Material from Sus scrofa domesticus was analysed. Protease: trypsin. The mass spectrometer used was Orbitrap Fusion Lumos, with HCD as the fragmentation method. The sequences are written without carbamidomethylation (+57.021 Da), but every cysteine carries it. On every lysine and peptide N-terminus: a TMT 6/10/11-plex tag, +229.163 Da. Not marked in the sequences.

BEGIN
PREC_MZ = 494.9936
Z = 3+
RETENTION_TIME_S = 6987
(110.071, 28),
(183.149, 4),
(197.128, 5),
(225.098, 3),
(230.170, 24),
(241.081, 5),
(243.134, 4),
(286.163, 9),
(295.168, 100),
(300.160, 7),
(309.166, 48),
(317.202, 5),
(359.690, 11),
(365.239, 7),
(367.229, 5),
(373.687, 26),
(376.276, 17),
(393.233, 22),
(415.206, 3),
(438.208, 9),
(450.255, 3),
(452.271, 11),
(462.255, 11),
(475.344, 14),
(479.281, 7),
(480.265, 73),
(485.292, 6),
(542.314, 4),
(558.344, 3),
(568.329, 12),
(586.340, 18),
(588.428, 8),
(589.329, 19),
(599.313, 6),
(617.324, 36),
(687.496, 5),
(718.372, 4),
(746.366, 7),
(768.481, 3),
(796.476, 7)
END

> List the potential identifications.
SPATPIVLVK
Posterior probability: 0.99

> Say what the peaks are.
230.170,cleaved tag
317.202,b1
376.276,y1
475.344,y2
485.292,b3
558.344,a4
568.329,b4-H2O
586.340,b4
588.428,y3
687.496,y4
768.481,a6
796.476,b6

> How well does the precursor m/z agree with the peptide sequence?
The calculated m/z comes out at 494.9935, for an error of +0.2 ppm.